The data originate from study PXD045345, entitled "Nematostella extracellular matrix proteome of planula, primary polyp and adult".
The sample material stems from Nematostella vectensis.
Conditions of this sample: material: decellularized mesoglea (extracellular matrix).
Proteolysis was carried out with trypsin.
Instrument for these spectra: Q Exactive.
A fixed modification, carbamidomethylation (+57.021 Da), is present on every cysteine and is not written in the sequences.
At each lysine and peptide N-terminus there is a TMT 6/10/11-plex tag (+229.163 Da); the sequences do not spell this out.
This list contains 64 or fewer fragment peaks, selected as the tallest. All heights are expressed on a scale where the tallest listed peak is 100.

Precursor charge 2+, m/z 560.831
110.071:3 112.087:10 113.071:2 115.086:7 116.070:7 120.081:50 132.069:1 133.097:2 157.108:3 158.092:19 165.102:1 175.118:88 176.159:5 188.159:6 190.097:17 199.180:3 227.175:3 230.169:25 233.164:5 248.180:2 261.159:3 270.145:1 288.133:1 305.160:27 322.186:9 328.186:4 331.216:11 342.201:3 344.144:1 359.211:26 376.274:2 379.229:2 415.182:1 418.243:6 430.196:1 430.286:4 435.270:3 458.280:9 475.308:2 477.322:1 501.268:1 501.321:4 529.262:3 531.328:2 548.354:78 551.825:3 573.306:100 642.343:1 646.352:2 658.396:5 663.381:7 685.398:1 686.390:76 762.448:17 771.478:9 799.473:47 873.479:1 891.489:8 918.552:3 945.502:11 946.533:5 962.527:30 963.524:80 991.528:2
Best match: EVDLLFR - 0.99
Mods: only the fixed ones
Molecular formula: C49[13C]4H86N11[15N]O14
Calculated monoisotopic mass: 1119.6491 Da
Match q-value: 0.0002
Organism: Nematostella vectensis
Precursor neutral mass: 1119.647 Da
Residues the ladder does not order: none
Fragment annotation: 112.087 R-NH3 immonium, 120.081 F immonium, 157.108 y1-H2O, 158.092 y1-NH3, 175.118 y1, 199.180 LL-CO internal, 227.175 LL internal, 230.169 cleaved tag, 233.164 LF-CO internal, 261.159 LF internal, 305.160 y2-NH3, 322.186 y2, 328.186 VDL internal, 331.216 a1, 342.201 DLL internal, 359.211 b1, 418.243 y3-NH3, 430.286 a2, 435.270 y3, 458.280 b2, 531.328 y4-NH3, 548.354 y4, 551.825 p-H2O++, 573.306 b3, 646.352 y5-NH3, 658.396 a4, 663.381 y5, 686.390 b4, 762.448 y6, 771.478 a5, 799.473 b5, 918.552 a6, 946.533 b6